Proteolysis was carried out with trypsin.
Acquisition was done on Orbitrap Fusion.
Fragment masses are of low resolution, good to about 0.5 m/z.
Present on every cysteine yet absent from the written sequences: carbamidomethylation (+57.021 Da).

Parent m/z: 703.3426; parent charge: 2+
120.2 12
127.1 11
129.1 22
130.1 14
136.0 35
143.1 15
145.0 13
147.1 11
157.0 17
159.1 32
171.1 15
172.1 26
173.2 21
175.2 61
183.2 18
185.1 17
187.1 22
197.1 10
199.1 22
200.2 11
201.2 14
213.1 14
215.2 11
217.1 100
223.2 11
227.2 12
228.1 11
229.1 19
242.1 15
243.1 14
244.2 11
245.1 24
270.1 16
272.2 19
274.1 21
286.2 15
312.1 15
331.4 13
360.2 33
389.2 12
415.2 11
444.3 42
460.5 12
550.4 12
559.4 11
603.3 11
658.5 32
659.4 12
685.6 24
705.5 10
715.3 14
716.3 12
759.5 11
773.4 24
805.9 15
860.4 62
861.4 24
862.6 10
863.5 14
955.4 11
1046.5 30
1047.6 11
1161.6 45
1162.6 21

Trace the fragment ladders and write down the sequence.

In neutral form, the 2+ precursor at m/z 703.3426 has a mass of 1404.671 Da.

Take water plus a proton (19.018) as the start and read the y series from the C-terminus:
y1 175.2: +156.2 = R
y2 274.1: +98.9 = V
y4 444.3: +170.2 = a gap that fits A + V, or G + L/I (order open)
y5 559.4: +115.1 = D
y6 658.5: +99.1 = V
y7 773.4: +114.9 = D
y8 860.4: +87.0 = S
y9 1046.5: +186.1 = W
y10 1161.6: +115.1 = D
Last y ion to MH+: 244.1 = a gap that fits D + E, or F + P, or L/I + M, or M(+15.99) + P (order open)

b series from the N-terminal end, starting value H+ (1.007):
b2 245.1: +244.1 = a gap that fits D + E, or F + P, or L/I + M, or M(+15.99) + P (order open)
b3 360.2: +115.1 = D

What the steps support is [gap 244.1]DWSDVD[gap 170.2]VR; they leave the rest open.

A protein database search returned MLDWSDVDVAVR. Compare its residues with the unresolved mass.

ML accounts for the 244.1 gap (calc. 244.125).
VA accounts for the 170.2 gap (calc. 170.106).
Whole peptide: calculated 1404.671 Da, measured 1404.671.

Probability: 99%
Identified fragments: 217.1 a2, 860.4 y8, 175.2 y1, 1161.6 y10, 444.3 y4, 360.2 b3, 658.5 y6, 159.1 imm. W, 1046.5 y9, 773.4 y7, 861.4 y8 isotope, 245.1 b2, 1162.6 y10 isotope, 274.1 y2, 227.2 b2-H2O, 659.4 y6 isotope, 559.4 y5, 1047.6 y9 isotope